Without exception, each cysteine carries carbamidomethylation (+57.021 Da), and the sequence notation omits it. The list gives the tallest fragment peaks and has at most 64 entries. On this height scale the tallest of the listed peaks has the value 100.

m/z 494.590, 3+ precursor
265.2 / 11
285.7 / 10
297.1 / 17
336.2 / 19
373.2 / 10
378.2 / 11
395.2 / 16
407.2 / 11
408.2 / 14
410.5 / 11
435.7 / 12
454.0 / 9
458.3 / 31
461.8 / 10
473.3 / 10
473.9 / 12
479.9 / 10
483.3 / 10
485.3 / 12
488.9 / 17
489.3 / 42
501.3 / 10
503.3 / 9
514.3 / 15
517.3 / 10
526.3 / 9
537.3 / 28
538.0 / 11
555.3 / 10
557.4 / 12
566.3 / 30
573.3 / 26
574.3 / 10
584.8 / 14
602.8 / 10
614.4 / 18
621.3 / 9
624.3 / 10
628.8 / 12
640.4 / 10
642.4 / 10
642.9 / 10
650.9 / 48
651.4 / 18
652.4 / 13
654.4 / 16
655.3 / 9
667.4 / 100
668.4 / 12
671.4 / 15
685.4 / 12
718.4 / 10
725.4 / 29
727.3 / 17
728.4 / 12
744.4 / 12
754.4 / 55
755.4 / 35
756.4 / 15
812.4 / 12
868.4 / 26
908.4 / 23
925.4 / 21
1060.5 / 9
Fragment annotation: y5 at 667.4; y6 at 754.4; b12(2+) at 650.9; y6 isotope at 755.4; b4 at 458.3; y4 at 566.3; y7 at 868.4; y8 at 925.4; b6 at 614.4; parent-H2O(3+) at 488.9; y2 at 297.1; b8(2+) at 408.2; y5 isotope at 668.4; b5 at 557.4
Putative peptide: LKESVGNSTRIDY [near certain]
Modifications: none; Elemental formula: C63H104N18O23; Calculated mass: 1480.7522 Da; Bond coverage: 8 of 12; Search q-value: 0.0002; Protein match: Serine/threonine-protein phosphatase 2A activator (PTPA, Q15257); Position in protein: 174-186; Species: Homo sapiens; Measured neutral mass: 1480.748 Da; Order not shown by the fragments: L1-S4, R10-I11

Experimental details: The material is from Homo sapiens. Sample details: material: neural retina; clinical group: healthy (no visual impairment). Proteolysis was carried out with chymotrypsin. MS used: timsTOF Pro 2. Fragment m/z values are accurate only to about 0.5.